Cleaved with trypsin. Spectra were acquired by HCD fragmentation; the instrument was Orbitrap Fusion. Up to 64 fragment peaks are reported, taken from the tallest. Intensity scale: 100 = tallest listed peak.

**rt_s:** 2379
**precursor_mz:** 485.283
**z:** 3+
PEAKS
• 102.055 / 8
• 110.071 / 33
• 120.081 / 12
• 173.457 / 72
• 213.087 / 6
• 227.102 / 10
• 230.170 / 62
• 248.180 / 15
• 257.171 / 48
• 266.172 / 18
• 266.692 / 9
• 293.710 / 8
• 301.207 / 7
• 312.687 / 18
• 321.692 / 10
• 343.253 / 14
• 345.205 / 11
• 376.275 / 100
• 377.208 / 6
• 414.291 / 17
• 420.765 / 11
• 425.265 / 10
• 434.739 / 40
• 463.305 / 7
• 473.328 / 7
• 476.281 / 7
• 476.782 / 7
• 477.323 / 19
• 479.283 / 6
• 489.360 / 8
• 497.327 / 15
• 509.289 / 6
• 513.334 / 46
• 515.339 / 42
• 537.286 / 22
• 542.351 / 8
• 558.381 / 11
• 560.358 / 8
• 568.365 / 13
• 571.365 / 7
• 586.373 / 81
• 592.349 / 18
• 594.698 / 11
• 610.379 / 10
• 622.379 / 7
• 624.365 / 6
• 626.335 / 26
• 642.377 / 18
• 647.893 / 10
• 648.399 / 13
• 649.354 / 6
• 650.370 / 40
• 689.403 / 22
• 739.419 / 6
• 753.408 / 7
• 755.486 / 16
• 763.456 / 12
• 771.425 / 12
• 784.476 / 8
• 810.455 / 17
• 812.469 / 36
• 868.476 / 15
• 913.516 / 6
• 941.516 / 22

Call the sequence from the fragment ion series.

Neutral mass 1452.827 Da (precursor m/z 485.283, 3+).

y ions in order from the C-terminus, measured from water plus a proton (19.018):
y1 376.275: +357.257 = K(+229.16)
y2 513.334: +137.059 = H
y3 642.377: +129.043 = E
y4 771.425: +129.048 = E
y5 868.476: +97.051 = P
From the last y ion to the intact peptide (MH+): 585.36 = residues left unassigned

b-ion ladder, read starting at the N-terminus, from a single proton (1.007):
b1 301.207: +300.200 = A with the terminal +229.16
b2 414.291: +113.084 = L/I
b3 515.339: +101.048 = T
b4 586.373: +71.034 = A
b6 812.469: +226.096 = a gap consistent with E + P
b7 941.516: +129.047 = E
Step from the last b ion to MH+ less water: 494.31 = a gap consistent with H + K(+229.16)

This spectrum was matched to [+229.1629]-ALTAPEEHK[+229.1629], which has a computed mass of 1452.834 Da. The mass differences alone cannot distinguish L from I.

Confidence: 99%
Peak annotations: 102.055 is immonium E; 110.071 is immonium H; 227.102 is internal-PE; 230.170 is whole tag; 257.171 is y2^2; 301.207 is b1; 312.687 is y3-H2O^2; 321.692 is y3^2; 376.275 is y1; 377.208 is y4-H2O^2; 414.291 is b2; 434.739 is y5^2; 479.283 is parent-H2O^3; 497.327 is b3-H2O; 513.334 is y2; 515.339 is b3; 558.381 is a4; 568.365 is b4-H2O; 586.373 is b4; 624.365 is y3-H2O; 642.377 is y3; 753.408 is y4-H2O; 771.425 is y4; 784.476 is a6; 812.469 is b6; 868.476 is y5; 913.516 is a7; 941.516 is b7